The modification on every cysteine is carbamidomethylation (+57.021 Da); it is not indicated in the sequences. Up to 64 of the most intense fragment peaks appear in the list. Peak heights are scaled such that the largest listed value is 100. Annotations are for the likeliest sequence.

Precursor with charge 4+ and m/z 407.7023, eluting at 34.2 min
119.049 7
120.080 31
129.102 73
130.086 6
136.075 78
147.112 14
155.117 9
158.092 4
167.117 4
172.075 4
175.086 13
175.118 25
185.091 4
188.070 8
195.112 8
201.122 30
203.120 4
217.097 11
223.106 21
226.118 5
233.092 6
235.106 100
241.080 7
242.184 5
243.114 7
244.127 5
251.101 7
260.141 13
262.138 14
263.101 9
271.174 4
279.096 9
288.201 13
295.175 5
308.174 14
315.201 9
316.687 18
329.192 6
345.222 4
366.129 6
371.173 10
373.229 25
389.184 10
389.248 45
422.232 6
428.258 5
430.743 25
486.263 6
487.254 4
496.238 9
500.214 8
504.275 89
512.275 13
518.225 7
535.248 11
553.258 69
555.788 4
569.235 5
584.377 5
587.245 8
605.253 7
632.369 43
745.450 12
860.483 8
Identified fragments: 175.118 -> y1 +R, 288.201 -> y2 +L, 389.248 -> y3 +T, 504.275 -> y4 +D, 632.369 -> y5 +K, 316.687 -> y5^2, 745.450 -> y6 +L, 373.229 -> y6^2, 860.483 -> y7 +D, 430.743 -> y7^2, 512.275 -> y8^2 +Y, 555.788 -> y9^2 +S, 260.141 -> b2 +KM, 389.184 -> b3 +E, 518.225 -> b4 +E, 605.253 -> b5 +S, 158.092 -> y1-NH3, 271.174 -> y2-NH3, 486.263 -> y4-H2O, 244.127 -> y4-NH3^2, 308.174 -> y5-NH3^2, 422.232 -> y7-NH3^2, 243.114 -> b2-NH3, 371.173 -> b3-H2O, 500.214 -> b4-H2O, 251.101 -> b4-NH3^2, 587.245 -> b5-H2O, 242.184 -> internal LK, 279.096 -> internal YD, 366.129 -> internal SYD, 136.075 -> imm(Y)
Top hit: KMEESYDLKDTLR
Assignment confidence: 99%
Modified residues: none | Error: -7.5 ppm | Bond coverage: 11 of 12 | From protein: Serpin B4 (SERPINB4, P48594) | Taxon: Homo sapiens | Precursor neutral mass: 1626.780 Da | Residues whose order the peaks leave open: K1-M2

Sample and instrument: Source species: Homo sapiens. For these spectra the fragmentation method was HCD.